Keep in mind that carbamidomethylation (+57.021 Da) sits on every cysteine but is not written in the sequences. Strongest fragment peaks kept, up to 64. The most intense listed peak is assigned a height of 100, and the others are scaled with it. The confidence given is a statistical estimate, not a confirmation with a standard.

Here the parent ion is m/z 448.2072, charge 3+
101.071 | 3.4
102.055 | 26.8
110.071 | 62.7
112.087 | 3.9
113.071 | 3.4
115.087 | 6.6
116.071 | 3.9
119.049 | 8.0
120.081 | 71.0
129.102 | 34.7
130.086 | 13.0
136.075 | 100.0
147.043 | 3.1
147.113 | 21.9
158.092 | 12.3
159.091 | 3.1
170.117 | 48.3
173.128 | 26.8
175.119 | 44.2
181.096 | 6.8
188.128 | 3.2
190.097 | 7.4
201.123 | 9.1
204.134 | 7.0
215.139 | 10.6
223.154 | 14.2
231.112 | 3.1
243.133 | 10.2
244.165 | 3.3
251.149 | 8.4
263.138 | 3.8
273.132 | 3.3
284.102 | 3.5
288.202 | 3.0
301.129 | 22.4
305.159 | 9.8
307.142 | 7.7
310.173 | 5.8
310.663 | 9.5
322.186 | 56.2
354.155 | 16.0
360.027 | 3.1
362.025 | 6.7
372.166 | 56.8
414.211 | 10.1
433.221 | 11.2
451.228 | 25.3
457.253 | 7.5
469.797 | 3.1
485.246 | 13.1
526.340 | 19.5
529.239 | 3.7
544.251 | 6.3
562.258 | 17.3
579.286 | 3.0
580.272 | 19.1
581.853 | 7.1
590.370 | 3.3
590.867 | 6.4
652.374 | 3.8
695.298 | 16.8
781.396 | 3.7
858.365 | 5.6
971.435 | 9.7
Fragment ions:
136.075  imm Y
120.081  imm F
110.071  imm H
372.166  b3
322.186  y2
175.119  y1
102.055  imm E
451.228  y3
301.129  YH internal
580.272  y4
562.258  y4-18
695.298  y5
354.155  b3-18
223.154  HI-28 internal
485.246  b4
158.092  y1-17
433.221  y3-18
414.211  YHI internal
305.159  y2-17
971.435  y7
251.149  HI internal
457.253  a4
858.365  y6
112.087  imm R-17
529.239  HIYD internal
273.132  YH-28 internal
Candidates, best first:
1. AYHIYDEEFR (0.99)
Calculated monoisotopic mass: 1341.5990 Da; Precursor mass error: +0.6 ppm; Explained intensity: 66%; Cleavages seen: 7 of 9; From protein: beta-glucosidase (MEDL_24504, A0A8S3RPA1); Protein positions: 174-183; Protein's organism: Mytilus edulis; Order not fixed by the main ion series: A1-H3

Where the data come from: Sample species: Mytilus edulis. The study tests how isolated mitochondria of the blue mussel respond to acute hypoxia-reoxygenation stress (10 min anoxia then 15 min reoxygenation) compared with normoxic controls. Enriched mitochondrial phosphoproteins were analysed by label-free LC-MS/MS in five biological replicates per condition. Cleaved with trypsin. Data acquired on Q Exactive.